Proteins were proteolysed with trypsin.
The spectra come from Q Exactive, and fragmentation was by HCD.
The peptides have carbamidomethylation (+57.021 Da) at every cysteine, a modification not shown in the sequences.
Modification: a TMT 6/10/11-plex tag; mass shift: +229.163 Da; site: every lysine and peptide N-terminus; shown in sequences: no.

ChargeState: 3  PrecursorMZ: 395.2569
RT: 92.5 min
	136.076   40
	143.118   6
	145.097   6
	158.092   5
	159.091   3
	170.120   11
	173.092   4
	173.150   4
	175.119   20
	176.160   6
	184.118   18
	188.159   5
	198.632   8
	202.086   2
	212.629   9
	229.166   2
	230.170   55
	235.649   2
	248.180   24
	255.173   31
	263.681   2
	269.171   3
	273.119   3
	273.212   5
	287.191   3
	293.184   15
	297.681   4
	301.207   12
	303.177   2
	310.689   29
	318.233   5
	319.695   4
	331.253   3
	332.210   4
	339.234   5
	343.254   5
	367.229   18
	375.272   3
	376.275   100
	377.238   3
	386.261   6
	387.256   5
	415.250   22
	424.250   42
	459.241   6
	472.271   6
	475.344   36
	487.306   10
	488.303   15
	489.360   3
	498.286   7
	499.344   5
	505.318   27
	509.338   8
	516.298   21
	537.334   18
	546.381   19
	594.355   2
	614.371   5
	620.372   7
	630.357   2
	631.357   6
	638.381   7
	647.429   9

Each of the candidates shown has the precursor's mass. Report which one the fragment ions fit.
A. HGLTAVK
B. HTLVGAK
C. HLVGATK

Pick A, HGLTAVK. Number of matched b and y ions: 12 for A, 3 for B and 3 for C.

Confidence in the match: very strong
Assignments:
376.275,y1 +K
475.344,y2 +V
546.381,y3 +A
647.429,y4 +T
367.229,b1 +H
184.118,b1^2+
424.250,b2 +G
212.629,b2^2+
537.334,b3 +L
269.171,b3^2+
638.381,b4 +T
319.695,b4^2+
620.372,b4-H2O
310.689,b4-H2O^2+
339.234,a1
509.338,a3
145.097,int(TA-CO)
173.092,int(TA)
230.170,tag ion